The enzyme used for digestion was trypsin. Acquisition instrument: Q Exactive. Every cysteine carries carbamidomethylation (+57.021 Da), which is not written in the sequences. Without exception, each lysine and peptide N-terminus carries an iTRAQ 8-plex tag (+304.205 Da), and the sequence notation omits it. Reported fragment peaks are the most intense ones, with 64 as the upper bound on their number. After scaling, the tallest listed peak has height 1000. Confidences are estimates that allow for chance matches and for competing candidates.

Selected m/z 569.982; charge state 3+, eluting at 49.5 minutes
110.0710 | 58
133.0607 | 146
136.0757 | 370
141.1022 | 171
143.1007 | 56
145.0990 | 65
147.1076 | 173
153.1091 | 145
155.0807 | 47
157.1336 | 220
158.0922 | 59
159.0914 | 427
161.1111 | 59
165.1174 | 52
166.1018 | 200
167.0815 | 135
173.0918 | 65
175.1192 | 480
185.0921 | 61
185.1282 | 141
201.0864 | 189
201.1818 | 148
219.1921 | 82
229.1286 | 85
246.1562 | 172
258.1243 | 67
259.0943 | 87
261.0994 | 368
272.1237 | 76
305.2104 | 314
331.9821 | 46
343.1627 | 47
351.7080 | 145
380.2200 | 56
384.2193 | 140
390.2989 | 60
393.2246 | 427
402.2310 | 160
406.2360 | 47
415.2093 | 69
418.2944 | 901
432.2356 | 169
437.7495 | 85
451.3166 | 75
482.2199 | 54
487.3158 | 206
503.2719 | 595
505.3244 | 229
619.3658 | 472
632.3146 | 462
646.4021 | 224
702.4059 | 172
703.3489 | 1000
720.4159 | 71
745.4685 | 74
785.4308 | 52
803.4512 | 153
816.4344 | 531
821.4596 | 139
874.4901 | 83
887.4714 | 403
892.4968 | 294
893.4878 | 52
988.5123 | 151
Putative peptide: LSNTTAIAEAWAR
Estimated confidence: 0.99
Intensity explained: 68% | Bonds covered: 12 of 12 | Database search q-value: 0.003 | Precursor neutral mass: 1706.924 Da | Order taken from the database: none
Explained peaks:
mz,ion
155.0807,int(TA-H2O)
157.1336,int(AI-CO)
158.0922,y1-NH3
159.0914,immonium W
173.0918,int(TA)
175.1192,y1
185.1282,int(AI)
201.0864,int(AE)
229.1286,y2-NH3
246.1562,y2
258.1243,int(AW)
272.1237,int(AEA)
305.2104,tag ion
390.2989,a1
415.2093,y3-NH3
418.2944,b1
432.2356,y3
487.3158,b2-H2O
503.2719,y4
505.3244,b2
619.3658,b3
632.3146,y5
702.4059,b4-H2O
703.3489,y6
720.4159,b4
803.4512,b5-H2O
816.4344,y7
821.4596,b5
874.4901,b6-H2O
887.4714,y8
892.4968,b6
988.5123,y9